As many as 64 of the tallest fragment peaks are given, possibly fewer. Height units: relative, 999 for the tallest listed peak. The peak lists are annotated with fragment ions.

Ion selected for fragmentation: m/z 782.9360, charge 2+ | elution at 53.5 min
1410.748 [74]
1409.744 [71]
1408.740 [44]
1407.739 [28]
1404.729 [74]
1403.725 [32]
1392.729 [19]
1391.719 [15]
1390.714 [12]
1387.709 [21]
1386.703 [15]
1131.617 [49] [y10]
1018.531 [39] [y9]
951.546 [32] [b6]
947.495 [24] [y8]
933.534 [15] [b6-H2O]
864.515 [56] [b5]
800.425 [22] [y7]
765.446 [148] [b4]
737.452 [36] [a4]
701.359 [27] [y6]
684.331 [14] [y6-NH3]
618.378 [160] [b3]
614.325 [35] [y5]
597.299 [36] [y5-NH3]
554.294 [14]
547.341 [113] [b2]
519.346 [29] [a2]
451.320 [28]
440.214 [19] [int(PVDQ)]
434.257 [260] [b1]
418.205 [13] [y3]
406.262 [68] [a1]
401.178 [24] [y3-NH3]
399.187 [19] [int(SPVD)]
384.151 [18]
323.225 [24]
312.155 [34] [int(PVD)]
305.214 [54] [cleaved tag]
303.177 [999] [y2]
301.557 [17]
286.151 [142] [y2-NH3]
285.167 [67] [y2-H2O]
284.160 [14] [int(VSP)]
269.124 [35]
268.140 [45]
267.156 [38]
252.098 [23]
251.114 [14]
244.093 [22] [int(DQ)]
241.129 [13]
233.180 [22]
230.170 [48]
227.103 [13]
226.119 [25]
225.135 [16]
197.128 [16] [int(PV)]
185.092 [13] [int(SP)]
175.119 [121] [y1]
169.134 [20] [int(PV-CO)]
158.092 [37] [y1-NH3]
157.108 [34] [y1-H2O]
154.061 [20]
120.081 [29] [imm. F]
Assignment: (tmtpro)-EIAFVSPVDQR (99%)
Chemical formula: C64[13C]7H114N16[15N]2O21
Calculated mass: 1563.8581 Da
Mass error: -0.4 ppm
Share of listed intensity explained: 78%
Bond coverage: 9 of 10
Neutral mass: 1563.857 Da

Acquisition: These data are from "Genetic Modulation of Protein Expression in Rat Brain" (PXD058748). The material is from Rattus norvegicus. Conditions of this sample: material: whole brain. The proteins underwent trypsin digestion. The measurements used Orbitrap Fusion as the mass spectrometer and HCD for fragmentation.